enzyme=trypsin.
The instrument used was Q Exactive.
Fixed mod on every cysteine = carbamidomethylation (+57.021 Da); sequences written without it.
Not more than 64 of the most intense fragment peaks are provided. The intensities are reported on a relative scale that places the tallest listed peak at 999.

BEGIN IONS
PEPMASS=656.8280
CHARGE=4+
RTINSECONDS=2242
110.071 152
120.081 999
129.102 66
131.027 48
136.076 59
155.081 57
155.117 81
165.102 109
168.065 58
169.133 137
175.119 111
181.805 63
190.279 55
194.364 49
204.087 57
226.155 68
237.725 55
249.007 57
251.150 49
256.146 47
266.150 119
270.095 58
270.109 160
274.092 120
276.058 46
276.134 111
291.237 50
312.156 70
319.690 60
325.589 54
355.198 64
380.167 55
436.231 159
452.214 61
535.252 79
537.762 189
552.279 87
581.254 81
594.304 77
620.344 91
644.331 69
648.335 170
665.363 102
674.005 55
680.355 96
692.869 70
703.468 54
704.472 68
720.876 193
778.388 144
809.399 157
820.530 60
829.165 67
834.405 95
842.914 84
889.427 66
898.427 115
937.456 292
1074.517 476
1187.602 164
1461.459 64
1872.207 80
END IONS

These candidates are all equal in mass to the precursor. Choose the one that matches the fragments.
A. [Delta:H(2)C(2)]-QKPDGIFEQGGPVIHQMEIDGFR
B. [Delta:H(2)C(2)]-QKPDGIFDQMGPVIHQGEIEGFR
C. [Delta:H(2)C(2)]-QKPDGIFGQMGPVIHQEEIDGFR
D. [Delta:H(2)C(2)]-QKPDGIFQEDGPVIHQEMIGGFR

D, that is, [Delta:H(2)C(2)]-QKPDGIFQEDGPVIHQEMIGGFR. Matched b and y ion counts: 5 for A, 4 for B, 4 for C and 15 for D.

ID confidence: highly likely
Marked peaks: 175.119 (y1 +R); 436.231 (y4 +GGF); 680.355 (y6 +MI); 809.399 (y7 +E); 937.456 (y8 +Q); 1074.517 (y9 +H); 537.762 (y9++); 1187.602 (y10 +I); 594.304 (y10++); 720.876 (y13++ +GPV); 778.388 (y14++ +D); 842.914 (y15++ +E); 155.081 (b1 +[Delta:H(2)C(2)]-Q); 552.279 (b5); 665.363 (b6 +I); 834.405 (y15-NH3++); 898.427 (y16-NH3++); 266.150 (b2-NH3); 535.252 (b5-NH3); 648.335 (b6-NH3); 226.155 (KP internal); 251.150 (IH internal); 270.109 (PDG internal); 276.134 (FQ internal); 110.071 (Imm-H); 120.081 (Imm-F)